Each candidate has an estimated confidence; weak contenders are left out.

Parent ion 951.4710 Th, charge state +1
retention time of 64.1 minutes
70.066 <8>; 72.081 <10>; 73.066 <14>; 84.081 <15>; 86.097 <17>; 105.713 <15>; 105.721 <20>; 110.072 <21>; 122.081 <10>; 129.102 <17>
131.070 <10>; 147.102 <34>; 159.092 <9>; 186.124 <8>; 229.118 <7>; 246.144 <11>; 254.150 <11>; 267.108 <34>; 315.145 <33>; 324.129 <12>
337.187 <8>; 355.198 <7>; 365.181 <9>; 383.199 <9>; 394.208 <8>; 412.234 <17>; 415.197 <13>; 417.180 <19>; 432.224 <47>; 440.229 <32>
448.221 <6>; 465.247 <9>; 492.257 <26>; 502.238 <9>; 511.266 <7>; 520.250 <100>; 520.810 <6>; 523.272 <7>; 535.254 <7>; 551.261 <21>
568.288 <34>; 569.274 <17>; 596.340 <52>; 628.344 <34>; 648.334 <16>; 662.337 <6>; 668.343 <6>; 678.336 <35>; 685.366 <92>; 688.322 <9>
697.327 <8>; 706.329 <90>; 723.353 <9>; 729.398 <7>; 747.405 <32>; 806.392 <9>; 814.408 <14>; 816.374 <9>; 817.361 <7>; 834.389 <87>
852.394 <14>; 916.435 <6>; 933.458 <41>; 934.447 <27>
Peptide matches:
1) HEGPVWQV, confident, 99%
PTMs: none; Explained intensity: 62%; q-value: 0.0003; Precursor neutral mass: 950.464 Da; Order taken from the database: P4-V5
Fragment ions:
70.066  imm(P)
72.081  imm(V)
110.072  imm(H)
159.092  imm(W)
246.144  y2+
254.150  int(GPV)
267.108  b2+
315.145  int(WQ)
324.129  b3+
432.224  y3+
440.229  int(GPVW)
492.257  a5+
502.238  b5-H2O+
511.266  int(PVWQ)
520.250  b5+
628.344  y5+
668.343  y6-NH3+
678.336  a6+
685.366  y6+
688.322  b6-H2O+
706.329  b6+
806.392  a7+
814.408  y7+
816.374  b7-H2O+
817.361  b7-NH3+
834.389  b7+
933.458  precursor-H2O+
934.447  precursor-NH3+

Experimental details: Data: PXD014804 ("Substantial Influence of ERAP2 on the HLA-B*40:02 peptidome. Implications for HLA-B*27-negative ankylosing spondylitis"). Species: Homo sapiens. Sample conditions: strain: HMy2.C1R transfected with HLA-B*40:02; material: B lymphoblastoid cells; extract: HLA class I-bound peptides (W6/32 immunoaffinity, acid elution). Which protease was used? None; the peptides were measured undigested. Data were collected with HCD fragmentation on Q Exactive.